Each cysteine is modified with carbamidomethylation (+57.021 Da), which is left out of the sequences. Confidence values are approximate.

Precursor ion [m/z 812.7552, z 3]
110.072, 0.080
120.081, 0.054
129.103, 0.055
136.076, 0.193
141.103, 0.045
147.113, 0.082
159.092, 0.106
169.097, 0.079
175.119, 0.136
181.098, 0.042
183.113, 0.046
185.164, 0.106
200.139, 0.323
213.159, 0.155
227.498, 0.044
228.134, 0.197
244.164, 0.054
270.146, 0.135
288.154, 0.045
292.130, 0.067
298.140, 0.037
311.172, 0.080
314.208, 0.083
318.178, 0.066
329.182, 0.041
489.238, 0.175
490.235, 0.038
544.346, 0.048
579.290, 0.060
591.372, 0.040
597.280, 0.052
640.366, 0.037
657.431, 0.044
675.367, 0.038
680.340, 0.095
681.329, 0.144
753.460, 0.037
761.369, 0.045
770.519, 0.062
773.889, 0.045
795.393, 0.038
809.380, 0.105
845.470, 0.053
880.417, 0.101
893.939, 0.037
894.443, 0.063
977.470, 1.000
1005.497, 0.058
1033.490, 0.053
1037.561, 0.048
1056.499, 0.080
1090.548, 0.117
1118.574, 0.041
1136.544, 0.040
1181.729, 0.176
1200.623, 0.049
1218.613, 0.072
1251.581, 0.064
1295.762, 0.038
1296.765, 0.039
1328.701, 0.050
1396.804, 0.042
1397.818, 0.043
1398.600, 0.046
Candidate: VLTPASALQSSYQIPAETSVMSR [firm]
Modifications: none | Elemental formula: C105H174N28O36S | Calculated monoisotopic mass: 2435.2366 Da | Precursor mass error: +2.9 ppm | Share of listed intensity explained: 50% | Bond coverage: 10 of 22 | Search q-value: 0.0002 | Residues whose order the peaks leave open: V1-L2, P4-A7, L8-Q13, S19-S22
Annotation: 977.470 = y9+, 136.076 = Imm-Y, 489.238 = y9++, 213.159 = b2+, 175.119 = y1+, 270.146 = internal TPA, 1090.548 = y10+, 185.164 = a2+, 809.380 = y7+, 880.417 = y8+, 680.340 = y6+, 314.208 = b3+, 169.097 = internal PA, 292.130 = internal YQ, 579.290 = y5+, 1200.623 = b12-H2O+, 1037.561 = b11-H2O+, 288.154 = internal TSV, 141.103 = internal PA-CO, 298.140 = internal PAE, 640.366 = b7+
Looks chimeric with: NLTNPNTVIILIGNK (2+), giving 147.113 = y1+, 228.134 = b2+, 318.178 = y3+, 329.182 = b3+, 544.346 = y5+, 657.431 = y6+, 1181.729 = y11+, 1295.762 = y12+, 1396.804 = y13+

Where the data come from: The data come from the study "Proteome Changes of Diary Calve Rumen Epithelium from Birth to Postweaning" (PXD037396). The sample was taken from Bos taurus. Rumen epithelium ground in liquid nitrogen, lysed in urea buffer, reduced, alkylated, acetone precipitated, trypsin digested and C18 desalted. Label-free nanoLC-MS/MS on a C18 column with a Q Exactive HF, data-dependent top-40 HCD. Recorded for this sample: strain: Holstein; material: rumen epithelium. Digested with trypsin. Fragmentation: HCD; instrument: Q Exactive HF.